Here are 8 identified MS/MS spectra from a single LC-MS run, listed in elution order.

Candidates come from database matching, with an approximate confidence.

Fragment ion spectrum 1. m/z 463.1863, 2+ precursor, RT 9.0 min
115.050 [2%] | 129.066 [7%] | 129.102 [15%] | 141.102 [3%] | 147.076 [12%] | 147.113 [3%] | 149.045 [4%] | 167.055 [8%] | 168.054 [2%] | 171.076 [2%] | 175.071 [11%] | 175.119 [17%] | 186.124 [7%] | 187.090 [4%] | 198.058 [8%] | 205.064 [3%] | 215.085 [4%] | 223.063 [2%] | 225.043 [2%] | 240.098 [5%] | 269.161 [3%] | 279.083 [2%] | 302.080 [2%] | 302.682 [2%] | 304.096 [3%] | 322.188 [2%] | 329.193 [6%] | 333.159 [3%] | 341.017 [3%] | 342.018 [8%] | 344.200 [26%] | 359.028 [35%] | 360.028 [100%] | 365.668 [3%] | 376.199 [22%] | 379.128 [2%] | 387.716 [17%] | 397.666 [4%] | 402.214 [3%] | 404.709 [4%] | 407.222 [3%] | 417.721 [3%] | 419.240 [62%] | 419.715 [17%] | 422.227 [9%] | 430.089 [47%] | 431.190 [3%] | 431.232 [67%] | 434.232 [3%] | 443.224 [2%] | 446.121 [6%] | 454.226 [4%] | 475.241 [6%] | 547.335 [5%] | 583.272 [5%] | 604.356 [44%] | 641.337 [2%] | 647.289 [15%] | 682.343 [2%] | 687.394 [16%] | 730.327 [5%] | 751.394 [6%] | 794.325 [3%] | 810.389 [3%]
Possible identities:
1) MM[Oxidation]GDYHR (0.90)
Monoisotopic mass: 924.3582 Da; Mass error: -0.2 ppm
Peak labels:
| m/z | ion |
|---|---|
| 175.119 | y1 |
| 647.289 | y5 |
| 475.241 | y3 |
| 730.327 | y6-CH4SO |
| 215.085 | b2-CH4SO |
| 397.666 | y6++ |
| 365.668 | y6-CH4SO++ |
| 794.325 | y6 |
| 431.190 | precursor-CH4SO++ |
| 279.083 | b2 |
Likely co-fragmented peptide: SSM[Oxidation]GKPFR, charge 2, m/z 463.23; its peaks: b2 175.071, y2 322.188, b4 379.128, y3 419.240, y4 547.335, y5 604.356, y6 751.394

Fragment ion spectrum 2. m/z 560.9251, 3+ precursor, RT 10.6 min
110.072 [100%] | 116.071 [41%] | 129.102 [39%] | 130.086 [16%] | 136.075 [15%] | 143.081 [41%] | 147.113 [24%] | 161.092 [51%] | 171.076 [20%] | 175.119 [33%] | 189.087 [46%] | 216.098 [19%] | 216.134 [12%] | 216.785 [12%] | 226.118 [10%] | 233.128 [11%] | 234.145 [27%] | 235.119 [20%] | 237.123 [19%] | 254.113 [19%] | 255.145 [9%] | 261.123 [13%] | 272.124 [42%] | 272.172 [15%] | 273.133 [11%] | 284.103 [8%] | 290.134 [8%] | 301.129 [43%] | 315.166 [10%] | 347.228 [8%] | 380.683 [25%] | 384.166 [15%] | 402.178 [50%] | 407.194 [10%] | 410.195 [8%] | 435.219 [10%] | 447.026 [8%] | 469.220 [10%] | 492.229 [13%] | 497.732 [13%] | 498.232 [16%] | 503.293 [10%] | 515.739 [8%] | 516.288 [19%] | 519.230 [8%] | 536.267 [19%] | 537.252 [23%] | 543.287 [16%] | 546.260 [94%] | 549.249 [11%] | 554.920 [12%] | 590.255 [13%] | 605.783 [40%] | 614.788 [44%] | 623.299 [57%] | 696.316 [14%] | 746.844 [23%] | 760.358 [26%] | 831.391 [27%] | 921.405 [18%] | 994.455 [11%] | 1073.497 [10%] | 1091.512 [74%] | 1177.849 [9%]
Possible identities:
1) STTYHPYAHSTSNSK (0.99)
Monoisotopic mass: 1679.7540 Da; Mass error: -0.3 ppm
Peak labels:
| m/z | ion |
|---|---|
| 110.072 | Imm-H |
| 546.260 | y10++ |
| 1091.512 | y10 |
| 623.299 | y6 |
| 161.092 | a2 |
| 402.178 | internal-TYH |
| 189.087 | b2 |
| 614.788 | y11++ |
| 301.129 | internal-YH |
| 272.124 | b3-H2O |
| 605.783 | y11-H2O++ |
| 129.102 | y1-H2O |
| 234.145 | y2 |
| 831.391 | y8 |
| 760.358 | y7 |
| 380.683 | y7++ |
| 147.113 | y1 |
| 537.252 | y10-H2O++ |
| 746.844 | y13++ |
| 171.076 | b2-H2O |
| 235.119 | internal-HP |
| 536.267 | y5 |
| 921.405 | b8 |
| 498.232 | y13+++ |
| 130.086 | y1-NH3 |
| 384.166 | internal-TYH-H2O |
| 136.075 | Imm-Y |
| 696.316 | y12++ |
| 590.255 | b5 |
| 497.732 | y9++ |
| 261.123 | internal-PY |
| 216.134 | y2-H2O |
| 554.920 | precursor-H2O+++ |
| 273.133 | internal-YH-CO |
| 994.455 | y9 |
| 233.128 | internal-PY-CO |
| 1073.497 | y10-H2O |
| 407.194 | y8-H2O++ |
| 435.219 | y4 |
| 469.220 | internal-HPYA |
| 290.134 | b3 |

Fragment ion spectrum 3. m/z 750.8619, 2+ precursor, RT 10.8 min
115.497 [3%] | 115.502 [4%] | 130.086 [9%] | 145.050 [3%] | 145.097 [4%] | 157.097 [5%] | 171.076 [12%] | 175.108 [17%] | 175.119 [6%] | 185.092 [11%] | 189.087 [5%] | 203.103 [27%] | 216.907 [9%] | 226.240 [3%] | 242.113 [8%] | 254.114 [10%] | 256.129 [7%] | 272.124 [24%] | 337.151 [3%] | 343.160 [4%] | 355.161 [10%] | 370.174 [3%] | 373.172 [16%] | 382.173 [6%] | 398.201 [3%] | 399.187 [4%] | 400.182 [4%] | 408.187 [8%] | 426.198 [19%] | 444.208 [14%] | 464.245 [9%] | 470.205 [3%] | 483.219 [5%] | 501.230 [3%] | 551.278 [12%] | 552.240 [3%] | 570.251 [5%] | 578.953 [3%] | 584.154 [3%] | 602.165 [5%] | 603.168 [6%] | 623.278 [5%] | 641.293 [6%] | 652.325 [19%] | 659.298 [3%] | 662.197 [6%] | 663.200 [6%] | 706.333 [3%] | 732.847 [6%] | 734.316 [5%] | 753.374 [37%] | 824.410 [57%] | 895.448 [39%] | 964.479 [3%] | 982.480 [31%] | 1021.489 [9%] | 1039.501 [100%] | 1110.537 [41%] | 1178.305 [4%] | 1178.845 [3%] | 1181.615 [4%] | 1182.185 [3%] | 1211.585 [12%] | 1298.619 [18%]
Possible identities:
1) TTSTAGSAATTSSTTR (0.99)
Monoisotopic mass: 1499.7063 Da; Mass error: +1.9 ppm
Peak labels:
| m/z | ion |
|---|---|
| 1039.501 | y11 |
| 824.410 | y8 |
| 1110.537 | y12 |
| 895.448 | y9 |
| 753.374 | y7 |
| 982.480 | y10 |
| 203.103 | b2 |
| 272.124 | b3-H2O |
| 652.325 | y6 |
| 1298.619 | y14 |
| 175.108 | a2 |
| 373.172 | b4-H2O |
| 444.208 | b5-H2O |
| 551.278 | y5 |
| 171.076 | internal-TS-H2O |
| 1211.585 | y13 |
| 185.092 | b2-H2O |
| 1021.489 | y11-H2O |
| 464.245 | y4 |
| 641.293 | y14-NH3++ |
| 175.119 | y1 |
| 189.087 | internal-TS |
| 659.298 | b8-H2O |
| 501.230 | b6-H2O |

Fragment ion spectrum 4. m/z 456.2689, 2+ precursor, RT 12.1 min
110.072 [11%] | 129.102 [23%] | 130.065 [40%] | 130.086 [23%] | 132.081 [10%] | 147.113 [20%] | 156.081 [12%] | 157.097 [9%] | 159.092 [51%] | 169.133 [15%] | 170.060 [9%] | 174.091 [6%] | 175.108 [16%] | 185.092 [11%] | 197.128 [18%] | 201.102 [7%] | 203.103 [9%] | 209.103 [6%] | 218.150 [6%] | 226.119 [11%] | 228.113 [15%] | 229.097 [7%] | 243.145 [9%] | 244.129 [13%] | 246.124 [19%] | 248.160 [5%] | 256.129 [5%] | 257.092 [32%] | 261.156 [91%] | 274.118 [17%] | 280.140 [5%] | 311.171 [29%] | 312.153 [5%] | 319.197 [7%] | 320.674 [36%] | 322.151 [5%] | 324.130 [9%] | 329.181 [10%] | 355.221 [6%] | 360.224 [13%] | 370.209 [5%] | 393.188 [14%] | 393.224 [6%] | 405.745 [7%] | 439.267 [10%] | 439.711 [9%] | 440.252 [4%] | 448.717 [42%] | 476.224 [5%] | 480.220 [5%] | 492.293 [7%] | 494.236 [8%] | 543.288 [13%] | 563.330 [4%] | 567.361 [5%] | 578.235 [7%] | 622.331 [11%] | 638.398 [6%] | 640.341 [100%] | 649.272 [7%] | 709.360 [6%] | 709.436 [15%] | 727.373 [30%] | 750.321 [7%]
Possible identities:
1) TTAAHLVAK (0.90)
Monoisotopic mass: 910.5236 Da; Mass error: -0.4 ppm
Peak labels:
| m/z | ion |
|---|---|
| 130.086 | y1-NH3 |
| 129.102 | y1-H2O |
| 147.113 | y1 |
| 175.108 | a2 |
| 709.436 | y7 |
| 110.072 | Imm-H |
| 185.092 | b2-H2O |
| 203.103 | b2 |
| 405.745 | y8++ |
| 638.398 | y6 |
| 218.150 | y2 |
| 355.221 | y7++ |
| 256.129 | b3-H2O |
| 567.361 | y5 |
Likely co-fragmented peptide: WSPSHATK, charge 2, m/z 457.23; its peaks: y2 248.160, b2 274.118, y3 319.197, y5 543.288, y6 640.341, y7 727.373

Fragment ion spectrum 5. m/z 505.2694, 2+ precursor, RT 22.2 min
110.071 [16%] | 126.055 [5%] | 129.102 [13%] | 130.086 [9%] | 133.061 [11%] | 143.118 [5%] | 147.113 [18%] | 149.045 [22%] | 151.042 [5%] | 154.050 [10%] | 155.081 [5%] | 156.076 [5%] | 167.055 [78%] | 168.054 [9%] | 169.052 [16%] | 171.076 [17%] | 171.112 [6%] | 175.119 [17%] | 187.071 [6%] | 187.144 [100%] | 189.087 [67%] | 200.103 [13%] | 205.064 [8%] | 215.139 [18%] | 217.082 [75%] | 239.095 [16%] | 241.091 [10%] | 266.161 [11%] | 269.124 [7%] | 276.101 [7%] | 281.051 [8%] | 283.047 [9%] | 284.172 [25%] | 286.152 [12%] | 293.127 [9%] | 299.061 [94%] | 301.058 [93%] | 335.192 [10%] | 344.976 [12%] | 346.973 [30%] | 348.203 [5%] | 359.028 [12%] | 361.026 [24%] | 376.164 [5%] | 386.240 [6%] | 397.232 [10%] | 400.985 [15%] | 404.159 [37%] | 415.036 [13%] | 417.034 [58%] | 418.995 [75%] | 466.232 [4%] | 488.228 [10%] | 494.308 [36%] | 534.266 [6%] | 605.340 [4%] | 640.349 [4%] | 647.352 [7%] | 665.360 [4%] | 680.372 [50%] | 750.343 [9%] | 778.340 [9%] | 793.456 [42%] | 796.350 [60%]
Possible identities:
1) SELGEPIHK (0.99)
Monoisotopic mass: 1008.5240 Da; Mass error: +0.2 ppm
Peak labels:
| m/z | ion |
|---|---|
| 217.082 | b2 |
| 189.087 | a2 |
| 680.372 | y6 |
| 793.456 | y7 |
| 494.308 | y4 |
| 284.172 | y2 |
| 147.113 | y1 |
| 110.071 | Imm-H |
| 129.102 | y1-H2O |
| 266.161 | y2-H2O |
| 397.232 | y7++ |
| 130.086 | y1-NH3 |
| 348.203 | internal-PIH |
| 605.340 | y5-H2O |

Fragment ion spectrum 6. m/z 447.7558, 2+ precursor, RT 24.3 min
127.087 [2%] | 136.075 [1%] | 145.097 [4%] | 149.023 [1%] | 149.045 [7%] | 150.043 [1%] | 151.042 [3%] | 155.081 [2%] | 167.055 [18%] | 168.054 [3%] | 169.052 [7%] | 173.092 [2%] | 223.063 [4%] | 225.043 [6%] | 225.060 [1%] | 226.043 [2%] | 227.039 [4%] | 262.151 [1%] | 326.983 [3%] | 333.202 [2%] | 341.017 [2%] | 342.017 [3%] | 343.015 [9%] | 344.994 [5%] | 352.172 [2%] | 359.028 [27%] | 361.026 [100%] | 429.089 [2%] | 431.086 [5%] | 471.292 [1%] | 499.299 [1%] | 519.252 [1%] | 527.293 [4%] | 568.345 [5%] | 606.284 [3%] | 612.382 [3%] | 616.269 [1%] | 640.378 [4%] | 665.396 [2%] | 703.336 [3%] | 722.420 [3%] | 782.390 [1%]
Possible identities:
1) TAGPPPGLGK (0.90)
Monoisotopic mass: 893.4971 Da; Mass error: -0.0 ppm
Peak labels:
| m/z | ion |
|---|---|
| 568.345 | y6 |
| 145.097 | a2 |
| 722.420 | y8 |
| 173.092 | b2 |
| 665.396 | y7 |
| 333.202 | y7++ |
| 155.081 | b2-H2O |
| 471.292 | y5 |

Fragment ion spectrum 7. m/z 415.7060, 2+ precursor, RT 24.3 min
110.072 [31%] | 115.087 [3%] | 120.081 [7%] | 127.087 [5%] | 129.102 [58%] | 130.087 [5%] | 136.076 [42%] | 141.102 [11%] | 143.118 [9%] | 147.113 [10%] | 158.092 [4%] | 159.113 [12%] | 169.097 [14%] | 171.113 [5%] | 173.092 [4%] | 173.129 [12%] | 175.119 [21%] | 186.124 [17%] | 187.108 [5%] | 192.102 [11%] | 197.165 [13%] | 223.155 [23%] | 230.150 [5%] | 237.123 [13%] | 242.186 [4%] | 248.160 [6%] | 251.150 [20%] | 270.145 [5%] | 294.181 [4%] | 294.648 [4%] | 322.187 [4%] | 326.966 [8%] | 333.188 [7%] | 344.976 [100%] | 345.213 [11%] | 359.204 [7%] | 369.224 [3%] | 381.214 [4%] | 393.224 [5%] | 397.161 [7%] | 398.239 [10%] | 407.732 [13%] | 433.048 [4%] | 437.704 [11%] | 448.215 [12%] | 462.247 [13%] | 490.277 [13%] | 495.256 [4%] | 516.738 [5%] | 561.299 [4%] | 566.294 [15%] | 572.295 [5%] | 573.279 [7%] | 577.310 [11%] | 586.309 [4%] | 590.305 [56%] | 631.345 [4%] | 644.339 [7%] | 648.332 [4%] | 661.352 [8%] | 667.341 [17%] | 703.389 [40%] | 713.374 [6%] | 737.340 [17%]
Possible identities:
1) YTANSFK (0.90)
Monoisotopic mass: 829.3970 Da; Mass error: +0.5 ppm
Peak labels:
| m/z | ion |
|---|---|
| 129.102 | y1-H2O |
| 136.076 | Imm-Y |
| 667.341 | y6 |
| 566.294 | y5 |
| 237.123 | a2 |
| 147.113 | y1 |
| 120.081 | Imm-F |
| 130.087 | y1-NH3 |
| 381.214 | y3 |
| 294.181 | y2 |
| 495.256 | y4 |
Likely co-fragmented peptide: NVSAHC[Carbamidomethyl]SPAFR, charge 3, m/z 415.86; its peaks: y1 175.119, y2 322.187, y3 393.224, y4 490.277, y5 577.310, y6 737.340

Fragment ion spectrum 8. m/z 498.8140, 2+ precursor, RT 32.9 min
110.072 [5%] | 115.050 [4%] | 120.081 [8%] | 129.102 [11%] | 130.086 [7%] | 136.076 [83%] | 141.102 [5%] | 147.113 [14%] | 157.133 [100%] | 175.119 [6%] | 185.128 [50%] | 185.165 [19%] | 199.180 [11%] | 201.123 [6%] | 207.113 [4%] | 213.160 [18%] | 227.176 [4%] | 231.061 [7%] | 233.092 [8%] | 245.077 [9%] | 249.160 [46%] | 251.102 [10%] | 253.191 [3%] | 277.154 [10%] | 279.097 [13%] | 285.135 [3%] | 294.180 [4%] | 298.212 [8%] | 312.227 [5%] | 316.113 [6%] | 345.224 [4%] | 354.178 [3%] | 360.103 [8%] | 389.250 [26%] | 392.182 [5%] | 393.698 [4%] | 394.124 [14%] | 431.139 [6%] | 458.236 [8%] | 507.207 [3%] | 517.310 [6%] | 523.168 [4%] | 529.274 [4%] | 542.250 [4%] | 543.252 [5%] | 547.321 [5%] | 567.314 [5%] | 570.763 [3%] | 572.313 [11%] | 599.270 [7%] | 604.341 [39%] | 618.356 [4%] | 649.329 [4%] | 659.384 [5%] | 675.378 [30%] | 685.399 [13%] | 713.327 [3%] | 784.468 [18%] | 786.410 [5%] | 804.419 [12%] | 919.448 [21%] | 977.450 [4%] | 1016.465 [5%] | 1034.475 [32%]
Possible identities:
1) IVVLGDRPK (0.90)
Monoisotopic mass: 995.6128 Da; Mass error: +0.7 ppm
Peak labels:
| m/z | ion |
|---|---|
| 185.165 | a2 |
| 784.468 | y7 |
| 213.160 | b2 |
| 147.113 | y1 |
| 685.399 | y6 |
| 572.313 | y5 |
| 129.102 | y1-H2O |
| 130.086 | y1-NH3 |
| 312.227 | b3 |

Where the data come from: Sample origin: Phaffia rhodozyma. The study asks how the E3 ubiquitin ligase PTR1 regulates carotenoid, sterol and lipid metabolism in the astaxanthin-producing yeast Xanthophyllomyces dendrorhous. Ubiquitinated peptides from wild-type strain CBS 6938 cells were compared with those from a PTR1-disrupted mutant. Protease used: trypsin. The instrument in this experiment was Q Exactive HF-X; ions were fragmented by HCD.